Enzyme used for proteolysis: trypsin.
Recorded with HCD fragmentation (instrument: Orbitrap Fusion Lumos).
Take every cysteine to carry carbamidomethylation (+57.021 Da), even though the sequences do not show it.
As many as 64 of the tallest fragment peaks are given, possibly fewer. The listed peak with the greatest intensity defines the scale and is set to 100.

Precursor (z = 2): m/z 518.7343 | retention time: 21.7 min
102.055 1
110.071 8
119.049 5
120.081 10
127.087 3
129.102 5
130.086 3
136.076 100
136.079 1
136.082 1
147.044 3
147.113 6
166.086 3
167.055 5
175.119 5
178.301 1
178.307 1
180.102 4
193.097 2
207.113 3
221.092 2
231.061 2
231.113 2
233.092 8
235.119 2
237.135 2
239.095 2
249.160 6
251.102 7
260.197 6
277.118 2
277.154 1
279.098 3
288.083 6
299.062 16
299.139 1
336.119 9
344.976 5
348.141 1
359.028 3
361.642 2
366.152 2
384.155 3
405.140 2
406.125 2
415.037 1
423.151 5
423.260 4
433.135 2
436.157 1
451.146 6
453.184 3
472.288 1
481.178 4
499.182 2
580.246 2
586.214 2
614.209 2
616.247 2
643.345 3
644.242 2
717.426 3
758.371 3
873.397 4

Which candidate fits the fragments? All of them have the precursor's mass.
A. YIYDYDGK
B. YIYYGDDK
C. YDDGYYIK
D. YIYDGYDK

C. Matched b and y ions stand at 3 for A, 3 for B, 9 for C and 3 for D.

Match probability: 99%
Fragment annotation: 147.113 (y1), 260.197 (y2), 423.260 (y3), 643.345 (y5), 758.371 (y6), 873.397 (y7), 279.098 (b2), 451.146 (b4), 614.209 (b5), 129.102 (y1-18), 130.086 (y1-17), 433.135 (b4-18), 251.102 (a2), 423.151 (a4), 586.214 (a5), 193.097 (int(GY-28)), 221.092 (int(GY)), 231.061 (int(DD)), 249.160 (int(YI-28)), 277.154 (int(YI)), 288.083 (int(DDG)), 336.119 (int(DGY)), 384.155 (int(GYY)), 499.182 (int(DGYY)), 136.076 (Y immonium)